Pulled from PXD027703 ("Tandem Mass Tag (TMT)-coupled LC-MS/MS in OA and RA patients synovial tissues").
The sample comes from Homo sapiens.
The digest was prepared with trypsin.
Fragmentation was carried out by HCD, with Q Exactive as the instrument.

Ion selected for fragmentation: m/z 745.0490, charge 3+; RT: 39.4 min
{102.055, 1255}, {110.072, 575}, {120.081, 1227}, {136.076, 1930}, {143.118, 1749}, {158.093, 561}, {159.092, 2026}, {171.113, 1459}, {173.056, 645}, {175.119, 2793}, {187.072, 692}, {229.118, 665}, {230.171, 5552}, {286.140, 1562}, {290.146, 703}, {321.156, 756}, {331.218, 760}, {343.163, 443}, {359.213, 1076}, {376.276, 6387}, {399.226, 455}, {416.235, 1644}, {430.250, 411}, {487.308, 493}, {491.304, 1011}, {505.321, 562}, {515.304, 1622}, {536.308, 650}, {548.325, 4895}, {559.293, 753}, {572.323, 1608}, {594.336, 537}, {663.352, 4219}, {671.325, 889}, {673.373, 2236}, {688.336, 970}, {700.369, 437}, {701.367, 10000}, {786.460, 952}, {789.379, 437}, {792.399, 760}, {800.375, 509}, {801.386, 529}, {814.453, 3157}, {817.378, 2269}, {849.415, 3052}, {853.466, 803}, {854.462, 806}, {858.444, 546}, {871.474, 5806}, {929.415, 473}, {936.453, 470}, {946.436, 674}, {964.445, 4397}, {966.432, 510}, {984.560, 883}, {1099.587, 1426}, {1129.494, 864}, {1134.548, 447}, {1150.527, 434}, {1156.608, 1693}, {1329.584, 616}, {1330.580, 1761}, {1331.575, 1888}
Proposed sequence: (tmt)-GEVGEIGLDGLDGEDGDK(tmt)
Confidence in the match: 99%
Modified residues: a TMT 6/10/11-plex tag on the N-terminus and a TMT 6/10/11-plex tag on K18; Chemical formula: C88[13C]8H155N21[15N]2O37; Calculated mass: 2232.1163 Da; Explained intensity: 72%; From protein: Collagen alpha-3(VI) chain (COL6A3, P12111); Protein positions: 2104-2121; Protein's organism: Homo sapiens; Neutral mass: 2232.125 Da; Order not fixed by the main ion series: G1-E2
Assigned peaks: 102.055 (imm(E)), 143.118 (int IG-CO), 171.113 (int IG), 173.056 (int DG), 187.072 (int GE), 229.118 (int EV), 230.171 (tag ion), 286.140 (int EVG), 343.163 (int GLDG), 376.276 (y1+), 399.226 (int VGEI), 416.235 (b2+), 487.308 (a3+), 491.304 (y2+), 515.304 (b3+), 548.325 (y3+), 572.323 (b4+), 663.352 (y4+), 673.373 (a5+), 701.367 (b5+), 786.460 (a6+), 792.399 (y5+), 814.453 (b6+), 849.415 (y6+), 853.466 (b7-H2O+), 854.462 (b7-H2O+ M+1), 871.474 (b7+), 946.436 (y7-H2O+), 964.445 (y7+), 984.560 (b8+), 1099.587 (b9+), 1134.548 (y9+), 1156.608 (b10+)
Further peaks fit a co-eluting peptide: (tmt)-EAEEEFWYR (2+), giving 175.119 (y1+), 430.250 (b2+), 559.293 (b3+), 688.336 (b4+), 800.375 (y5+), 817.378 (b5+), 929.415 (y6+), 1129.494 (y8+), 1150.527 (b7+)